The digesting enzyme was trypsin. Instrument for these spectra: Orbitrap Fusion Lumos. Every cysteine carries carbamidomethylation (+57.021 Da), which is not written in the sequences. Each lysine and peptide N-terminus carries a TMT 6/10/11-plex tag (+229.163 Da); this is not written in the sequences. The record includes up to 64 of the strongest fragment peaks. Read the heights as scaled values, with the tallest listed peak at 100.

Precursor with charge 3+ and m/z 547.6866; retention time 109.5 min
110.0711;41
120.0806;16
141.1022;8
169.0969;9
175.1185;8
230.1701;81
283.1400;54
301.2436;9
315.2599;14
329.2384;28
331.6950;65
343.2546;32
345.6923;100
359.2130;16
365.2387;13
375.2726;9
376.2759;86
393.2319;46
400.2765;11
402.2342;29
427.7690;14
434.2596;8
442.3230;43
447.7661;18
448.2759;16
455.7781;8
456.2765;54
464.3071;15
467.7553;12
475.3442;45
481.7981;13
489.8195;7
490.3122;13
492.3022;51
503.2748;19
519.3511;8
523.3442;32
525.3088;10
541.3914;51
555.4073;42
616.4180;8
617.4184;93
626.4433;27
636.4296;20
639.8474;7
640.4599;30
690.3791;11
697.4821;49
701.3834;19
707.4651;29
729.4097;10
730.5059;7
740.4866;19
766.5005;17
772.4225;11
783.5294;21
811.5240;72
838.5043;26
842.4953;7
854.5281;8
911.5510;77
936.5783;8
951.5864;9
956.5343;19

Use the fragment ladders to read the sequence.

The precursor at m/z 547.6866, charge 3+, has a neutral mass of 1640.038 Da.

In the y series, reading runs from the C-terminus and begins at water plus a proton (19.018):
y1 376.2759: +357.2581 = K(+229.16)
y2 475.3442: +99.0683 = V
y4 617.4184: +142.0742 = perhaps A + A
y5 730.5059: +113.0875 = L/I
Last y -> MH+ (whole peptide): 910.54 = a stretch of undetermined residues

With a proton (1.007) as the starting point, the b ladder from the N-terminus reads:
b1 329.2384: +328.2311 = V with the terminal +229.16
b2 442.3230: +113.0846 = L/I
b3 555.4073: +113.0843 = L/I
b4 626.4433: +71.0360 = A
b5 740.4866: +114.0433 = N
b6 854.5281: +114.0415 = N
b7 911.5510: +57.0229 = G

The steps fix VLLANNGL[142.0742 Da]VK, where a mass stands for residues that they leave open. Leu and Ile weigh the same, so both are written L.

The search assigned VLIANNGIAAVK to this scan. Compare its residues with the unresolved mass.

- AA: calculated 142.074, observed 142.0742
Whole peptide: calculated 1640.039 Da, measured 1640.038.

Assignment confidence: firm, 99%
Fragment matches: y4+ (617.4184); y1+ (376.2759); tag ion (230.1701); b7+ (911.5510); y2+ (475.3442); b2+ (442.3230); b3+ (555.4073); b1+ (329.2384); b4+ (626.4433); b5+ (740.4866); a1+ (301.2436); b6+ (854.5281); y5+ (730.5059)
Probable co-eluting peptide: EPPHLMAIFK, charge 3, m/z 547.66; its peaks: y2+ (523.3442); y3+ (636.4296); b4+ (690.3791); y4+ (707.4651); y5+ (838.5043); y6+ (951.5864)